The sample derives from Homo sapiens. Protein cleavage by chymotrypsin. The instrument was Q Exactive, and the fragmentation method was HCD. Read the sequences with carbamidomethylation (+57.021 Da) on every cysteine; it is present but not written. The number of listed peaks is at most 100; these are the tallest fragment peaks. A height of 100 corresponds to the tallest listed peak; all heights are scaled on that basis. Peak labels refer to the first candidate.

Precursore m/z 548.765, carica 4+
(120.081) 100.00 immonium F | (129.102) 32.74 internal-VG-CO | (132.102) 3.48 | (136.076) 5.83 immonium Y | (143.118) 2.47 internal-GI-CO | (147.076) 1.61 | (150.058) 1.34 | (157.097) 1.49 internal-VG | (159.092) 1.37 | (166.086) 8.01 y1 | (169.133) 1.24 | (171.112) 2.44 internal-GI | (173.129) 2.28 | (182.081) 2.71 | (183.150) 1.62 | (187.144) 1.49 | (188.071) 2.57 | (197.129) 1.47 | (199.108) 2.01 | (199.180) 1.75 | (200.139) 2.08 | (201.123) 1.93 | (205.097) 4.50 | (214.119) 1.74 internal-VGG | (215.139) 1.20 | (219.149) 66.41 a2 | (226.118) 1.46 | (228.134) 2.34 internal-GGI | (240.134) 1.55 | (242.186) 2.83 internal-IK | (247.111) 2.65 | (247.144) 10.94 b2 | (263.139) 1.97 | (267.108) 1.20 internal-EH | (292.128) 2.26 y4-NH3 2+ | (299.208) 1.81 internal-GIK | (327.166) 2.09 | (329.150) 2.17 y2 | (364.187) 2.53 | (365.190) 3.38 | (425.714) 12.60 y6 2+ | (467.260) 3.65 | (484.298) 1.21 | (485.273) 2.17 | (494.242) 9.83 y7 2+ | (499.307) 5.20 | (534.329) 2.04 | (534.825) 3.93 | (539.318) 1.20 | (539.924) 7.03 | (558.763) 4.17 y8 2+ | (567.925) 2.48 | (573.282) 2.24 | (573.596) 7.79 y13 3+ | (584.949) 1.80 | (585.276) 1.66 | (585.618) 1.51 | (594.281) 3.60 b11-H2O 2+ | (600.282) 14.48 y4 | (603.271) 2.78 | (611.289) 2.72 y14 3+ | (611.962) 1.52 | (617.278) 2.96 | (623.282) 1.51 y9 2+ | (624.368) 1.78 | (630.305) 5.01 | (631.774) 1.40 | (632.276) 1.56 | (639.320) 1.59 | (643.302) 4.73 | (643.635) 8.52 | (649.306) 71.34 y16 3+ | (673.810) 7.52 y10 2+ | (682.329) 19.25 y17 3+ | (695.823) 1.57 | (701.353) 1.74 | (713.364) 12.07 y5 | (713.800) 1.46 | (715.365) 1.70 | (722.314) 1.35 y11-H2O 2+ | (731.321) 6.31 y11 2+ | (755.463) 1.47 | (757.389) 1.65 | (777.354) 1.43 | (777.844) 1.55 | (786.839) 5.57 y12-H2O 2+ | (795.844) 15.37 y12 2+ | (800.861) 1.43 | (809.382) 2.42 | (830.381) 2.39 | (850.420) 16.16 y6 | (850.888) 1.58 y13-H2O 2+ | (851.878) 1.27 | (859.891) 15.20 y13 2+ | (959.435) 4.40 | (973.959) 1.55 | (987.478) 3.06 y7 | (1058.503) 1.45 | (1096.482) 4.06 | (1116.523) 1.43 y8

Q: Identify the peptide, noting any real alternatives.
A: FVGGIKEDTEEHHLRDYF 99%

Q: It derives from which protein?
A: Heterogeneous nuclear ribonucleoprotein A1 (HNRNPA1, P09651), residues 108 to 125 (other genes whose proteins hold it: 3).